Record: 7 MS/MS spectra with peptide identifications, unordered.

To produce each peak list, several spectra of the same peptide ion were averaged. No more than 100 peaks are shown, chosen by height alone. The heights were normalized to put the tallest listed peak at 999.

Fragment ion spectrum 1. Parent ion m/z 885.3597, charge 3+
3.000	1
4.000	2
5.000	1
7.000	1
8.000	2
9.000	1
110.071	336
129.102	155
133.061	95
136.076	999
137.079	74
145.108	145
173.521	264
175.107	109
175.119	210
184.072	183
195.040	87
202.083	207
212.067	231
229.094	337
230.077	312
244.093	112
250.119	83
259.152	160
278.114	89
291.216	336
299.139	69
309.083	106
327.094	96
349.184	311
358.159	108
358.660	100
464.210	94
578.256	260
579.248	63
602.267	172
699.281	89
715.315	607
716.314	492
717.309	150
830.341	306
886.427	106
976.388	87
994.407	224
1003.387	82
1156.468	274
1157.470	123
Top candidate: [iTRAQ4plex]-NNNNNYNNDNYYYDHNDSSR
Estimated confidence: 0.90
Identified fragments: imm(Y) = 136.076, b5 = 715.315, b5+i = 716.314, NN internal = 229.094, imm(H) = 110.071, ND internal = 230.077, y3 = 349.184, y7 = 830.341, y9 = 1156.468, y5 = 578.256, y1 = 175.119, ND-CO internal = 202.083, b1 = 259.152, b5+2i = 717.309, tag ion = 145.108, y9+i = 1157.470, y6^2 = 358.159, y6^2+i = 358.660, y4 = 464.210, NY internal = 278.114, y8-NH3 = 976.388, NY-CO internal = 250.119, imm(Y)+i = 137.079

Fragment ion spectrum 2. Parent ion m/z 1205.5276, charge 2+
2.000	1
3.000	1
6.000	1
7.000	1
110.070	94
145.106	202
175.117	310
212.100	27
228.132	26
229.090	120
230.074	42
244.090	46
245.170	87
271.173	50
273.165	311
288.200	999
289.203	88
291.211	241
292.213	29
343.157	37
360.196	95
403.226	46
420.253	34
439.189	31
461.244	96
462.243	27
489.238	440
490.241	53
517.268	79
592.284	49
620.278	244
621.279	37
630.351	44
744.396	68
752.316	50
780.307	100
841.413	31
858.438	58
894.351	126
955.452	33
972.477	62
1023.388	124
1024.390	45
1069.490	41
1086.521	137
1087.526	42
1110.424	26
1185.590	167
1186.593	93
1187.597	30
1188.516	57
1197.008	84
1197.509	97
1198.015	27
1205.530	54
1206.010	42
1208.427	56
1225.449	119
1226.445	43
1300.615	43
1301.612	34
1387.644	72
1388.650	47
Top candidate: [iTRAQ4plex]-QSEMC[Carbamidomethyl]NESDVNNNNINDIR
Estimated confidence: 0.99
Identified fragments: y2 = 288.200, b3 = 489.238, b1 = 273.165, y1 = 175.117, b4 = 620.278, tag ion = 145.106, y10 = 1185.590, y9 = 1086.521, b6 = 894.351, b7 = 1023.388, NN internal = 229.090, b9 = 1225.449, b5 = 780.307, prec-NH3^2+i = 1197.509, a3 = 461.244, b2 = 360.196, y10+i = 1186.593, y2+i = 289.203, a1 = 245.170, prec-NH3^2 = 1197.008, y4 = 517.268, y12 = 1387.644, y6 = 744.396, y8 = 972.477, y7 = 858.438, b9-NH3 = 1208.427, prec^2 = 1205.530, b3+i = 490.241, y2-NH3 = 271.173, a5 = 752.316, a4 = 592.284, y12+i = 1388.650, y3 = 403.226, NE internal = 244.090, b7+i = 1024.390, y5 = 630.351, y11 = 1300.615, b9+i = 1226.445, y9+i = 1087.526, ND internal = 230.074, y9-NH3 = 1069.490, IND internal = 343.157, b4+i = 621.279, y11+i = 1301.612, y8-NH3 = 955.452, y7-NH3 = 841.413, y10+2i = 1187.597, prec-NH3^2+2i = 1198.015, a3+i = 462.243, b8 = 1110.424, NI internal = 228.132

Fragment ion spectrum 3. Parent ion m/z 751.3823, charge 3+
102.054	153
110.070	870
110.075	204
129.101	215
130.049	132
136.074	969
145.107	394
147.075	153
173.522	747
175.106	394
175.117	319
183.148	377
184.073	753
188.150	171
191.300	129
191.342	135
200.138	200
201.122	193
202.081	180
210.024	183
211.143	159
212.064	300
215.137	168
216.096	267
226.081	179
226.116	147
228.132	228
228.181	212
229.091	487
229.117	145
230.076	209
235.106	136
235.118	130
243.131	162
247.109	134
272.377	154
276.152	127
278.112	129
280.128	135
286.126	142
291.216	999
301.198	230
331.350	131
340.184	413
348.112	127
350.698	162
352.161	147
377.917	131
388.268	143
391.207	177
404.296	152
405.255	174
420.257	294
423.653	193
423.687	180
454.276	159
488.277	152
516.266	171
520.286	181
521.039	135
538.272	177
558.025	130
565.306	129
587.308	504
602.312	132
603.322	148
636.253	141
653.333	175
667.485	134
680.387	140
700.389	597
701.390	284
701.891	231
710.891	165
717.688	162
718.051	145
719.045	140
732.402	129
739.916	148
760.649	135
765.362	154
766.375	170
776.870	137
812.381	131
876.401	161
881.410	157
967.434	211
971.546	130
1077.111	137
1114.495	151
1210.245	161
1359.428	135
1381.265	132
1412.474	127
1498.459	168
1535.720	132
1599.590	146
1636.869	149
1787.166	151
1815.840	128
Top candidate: [iTRAQ4plex]-SFHAIPIEVFSDTEDEK[iTRAQ4plex]
Estimated confidence: 0.99
Identified fragments: y1 = 291.216, imm(H) = 110.070, b5 = 700.389, b4 = 587.308, PIE internal = 340.184, tag ion = 145.107, y2 = 420.257, b5+i = 701.390, y7 = 967.434, b8^2 = 520.286, b3 = 516.266, b5^2 = 350.698, y5 = 765.362, imm(E) = 102.054, a3 = 488.277, y8 = 1114.495, y12^2 = 776.870, y12-NH3 = 1535.720

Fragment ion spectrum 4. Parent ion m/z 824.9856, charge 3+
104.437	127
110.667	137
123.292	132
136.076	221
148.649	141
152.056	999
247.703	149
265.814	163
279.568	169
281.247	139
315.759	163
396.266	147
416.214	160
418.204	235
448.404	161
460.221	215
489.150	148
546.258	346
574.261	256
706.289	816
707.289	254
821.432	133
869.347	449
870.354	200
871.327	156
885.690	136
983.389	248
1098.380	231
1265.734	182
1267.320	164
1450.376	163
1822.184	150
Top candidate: [iTRAQ4plex]-SNNNNNNDDNDDNYC[Carbamidomethyl]QNER
Estimated confidence: 0.90
Identified fragments: y5 = 706.289, y6 = 869.347, y4 = 546.258, b4 = 574.261, y5+i = 707.289, y7 = 983.389, y3 = 418.204, imm(Y) = 136.076, b3 = 460.221, y6+i = 870.354

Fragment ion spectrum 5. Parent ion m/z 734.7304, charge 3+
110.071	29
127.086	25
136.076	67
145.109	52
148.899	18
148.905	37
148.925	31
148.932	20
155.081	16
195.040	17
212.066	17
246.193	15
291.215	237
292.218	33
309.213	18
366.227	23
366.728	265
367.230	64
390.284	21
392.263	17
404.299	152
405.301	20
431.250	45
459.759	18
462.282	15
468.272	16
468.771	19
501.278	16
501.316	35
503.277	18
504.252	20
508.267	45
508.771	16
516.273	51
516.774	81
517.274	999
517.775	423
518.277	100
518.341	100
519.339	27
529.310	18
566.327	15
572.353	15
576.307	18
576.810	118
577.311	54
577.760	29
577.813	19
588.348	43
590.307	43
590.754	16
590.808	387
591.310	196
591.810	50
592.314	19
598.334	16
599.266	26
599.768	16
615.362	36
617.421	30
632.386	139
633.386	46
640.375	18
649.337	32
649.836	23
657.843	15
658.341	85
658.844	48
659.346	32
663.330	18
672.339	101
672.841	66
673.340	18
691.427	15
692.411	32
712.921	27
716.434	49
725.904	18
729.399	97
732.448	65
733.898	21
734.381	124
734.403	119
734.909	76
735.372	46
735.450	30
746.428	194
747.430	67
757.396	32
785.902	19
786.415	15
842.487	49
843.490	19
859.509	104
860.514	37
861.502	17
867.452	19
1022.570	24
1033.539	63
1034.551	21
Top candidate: [iTRAQ4plex]-SK[iTRAQ4plex]LDEGDFYLNNNLK[iTRAQ4plex]
Estimated confidence: 0.99
Identified fragments: b7^2 = 517.274, b7^2+i = 517.775, b8^2 = 590.808, b4^2 = 366.728, y1 = 291.215, b8^2+i = 591.310, y5 = 746.428, y2 = 404.299, y4 = 632.386, y8-NH3^2 = 576.810, y6 = 859.509, b9^2 = 672.339, b7^2+2i = 518.277, y3 = 518.341, y5-NH3 = 729.399, imm(Y) = 136.076, y5+i = 747.430, b9^2+i = 672.841, b4 = 732.448, b4^2+i = 367.230, b7 = 1033.539, y8-NH3^2+i = 577.311, tag ion = 145.109, b8^2+2i = 591.810, y6-NH3 = 842.487, y4+i = 633.386, b5^2 = 431.250, b7-H2O^2 = 508.267, y6+i = 860.514, y4-NH3 = 615.362, y3-NH3 = 501.316, y1+i = 292.218, b3 = 617.421, y3+i = 519.339, y7 = 1022.570, b7+i = 1034.551, y2+i = 405.301, y6-NH3+i = 843.490, b11^2 = 785.902, b8^2+3i = 592.314, y8-NH3^2+2i = 577.813, y7-NH3^2 = 503.277, b3^2 = 309.213, b9^2+2i = 673.340, b9-H2O^2 = 663.330, b6^2 = 459.759, b7-H2O^2+i = 508.771, b11^2+i = 786.415

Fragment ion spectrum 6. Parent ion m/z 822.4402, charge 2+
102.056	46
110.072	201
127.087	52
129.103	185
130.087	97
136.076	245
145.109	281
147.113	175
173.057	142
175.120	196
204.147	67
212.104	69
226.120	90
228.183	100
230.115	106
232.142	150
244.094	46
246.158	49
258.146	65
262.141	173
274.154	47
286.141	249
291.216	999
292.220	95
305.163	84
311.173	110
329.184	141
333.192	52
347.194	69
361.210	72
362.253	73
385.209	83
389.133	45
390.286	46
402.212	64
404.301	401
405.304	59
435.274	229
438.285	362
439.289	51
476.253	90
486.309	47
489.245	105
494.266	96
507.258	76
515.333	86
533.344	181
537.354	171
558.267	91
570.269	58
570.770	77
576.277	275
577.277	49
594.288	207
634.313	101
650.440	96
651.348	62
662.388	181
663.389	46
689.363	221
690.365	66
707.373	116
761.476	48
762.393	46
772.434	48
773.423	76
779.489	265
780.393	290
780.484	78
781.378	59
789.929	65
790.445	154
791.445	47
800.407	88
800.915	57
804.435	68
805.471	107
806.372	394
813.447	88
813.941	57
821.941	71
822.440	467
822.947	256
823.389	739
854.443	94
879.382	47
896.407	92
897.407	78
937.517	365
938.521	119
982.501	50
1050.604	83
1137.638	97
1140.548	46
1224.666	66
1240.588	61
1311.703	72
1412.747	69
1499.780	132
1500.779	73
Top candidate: [iTRAQ4plex]-STSSSIFQEELK[iTRAQ4plex]
Estimated confidence: 0.99
Identified fragments: y1 = 291.216, prec^2 = 822.440, y2 = 404.301, y6 = 937.517, tag ion = 145.109, b5-H2O = 576.277, prec^2+i = 822.947, b6-H2O = 689.363, b5 = 594.288, y3 = 533.344, y4 = 662.388, y5 = 790.445, b1 = 232.142, y6+i = 938.521, b6 = 707.373, b4-H2O = 489.245, y8 = 1137.638, y1+i = 292.220, b7 = 854.443, SIFQ internal = 476.253, prec-H2O^2 = 813.447, y3-H2O = 515.333, y7 = 1050.604, b4 = 507.258, y5-NH3 = 773.423, y10 = 1311.703, y11 = 1412.747, a1 = 204.147, b6-H2O+i = 690.365, y9 = 1224.666, b3-H2O = 402.212, b10 = 1240.588, y2+i = 405.304, prec-H2O^2+i = 813.941, b2 = 333.192, b8 = 982.501, b5-H2O+i = 577.277, y5-H2O = 772.434, y5+i = 791.445, y4+i = 663.389, imm(E) = 102.056

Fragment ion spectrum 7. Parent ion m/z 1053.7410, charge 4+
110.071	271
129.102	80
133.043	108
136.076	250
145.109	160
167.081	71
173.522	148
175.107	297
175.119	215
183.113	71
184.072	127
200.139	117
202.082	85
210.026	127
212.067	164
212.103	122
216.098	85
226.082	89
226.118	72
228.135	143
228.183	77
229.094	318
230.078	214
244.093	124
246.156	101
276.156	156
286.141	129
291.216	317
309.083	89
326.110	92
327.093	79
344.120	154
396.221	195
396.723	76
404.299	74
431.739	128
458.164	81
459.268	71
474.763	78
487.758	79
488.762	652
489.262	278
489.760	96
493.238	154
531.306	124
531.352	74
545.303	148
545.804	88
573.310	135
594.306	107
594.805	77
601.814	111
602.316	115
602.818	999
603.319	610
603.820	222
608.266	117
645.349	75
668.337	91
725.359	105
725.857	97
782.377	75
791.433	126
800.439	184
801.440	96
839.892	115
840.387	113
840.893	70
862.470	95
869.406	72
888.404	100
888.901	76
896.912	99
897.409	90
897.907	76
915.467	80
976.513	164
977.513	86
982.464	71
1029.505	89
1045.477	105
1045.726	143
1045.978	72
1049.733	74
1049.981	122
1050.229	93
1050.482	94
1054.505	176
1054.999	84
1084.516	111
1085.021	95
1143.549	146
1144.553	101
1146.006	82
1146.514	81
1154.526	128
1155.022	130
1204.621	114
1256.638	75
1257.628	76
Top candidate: [iTRAQ4plex]-NK[iTRAQ4plex]MEANLDMNNDNINNDNINNDHLNNDNINNVAR
Estimated confidence: 0.99
Identified fragments: b8^2 = 602.818, b6^2 = 488.762, b8^2+i = 603.319, NN internal = 229.094, b6^2+i = 489.262, imm(H) = 110.071, b8^2+2i = 603.820, y1 = 175.119, ND internal = 230.078, b4^2 = 396.221, y7 = 800.439, b6 = 976.513, tag ion = 145.109, NND internal = 344.120, b7^2 = 545.303, y10 = 1143.549, NL internal = 228.135, y5 = 573.310, b5^2 = 431.739, b4 = 791.433, NL-CO internal = 200.139, b12^2 = 839.892, b8 = 1204.621, b12^2+i = 840.387, b8-NH3^2 = 594.306, b10^2 = 725.359, y2 = 246.156, y10+i = 1144.553, b13-NH3^2 = 888.404, b13^2 = 896.912, b10^2+i = 725.857, b6^2+2i = 489.760, y7+i = 801.440, b5 = 862.470, b9^2 = 668.337, b13^2+i = 897.409, y9 = 1029.505, b7^2+i = 545.804, b6+i = 977.513, ND-CO internal = 202.082, NNDN internal = 458.164, y8 = 915.467, b8-NH3^2+i = 594.805, b13-NH3^2+i = 888.901, b4^2+i = 396.723, b13^2+2i = 897.907, y11+i = 1257.628, b11^2 = 782.377, y11 = 1256.638, b2 = 531.352, y4 = 459.268, y17^2 = 982.464, b12^2+2i = 840.893

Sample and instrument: The sample comes from Plasmodium falciparum. The technique used to fragment the peptides was HCD.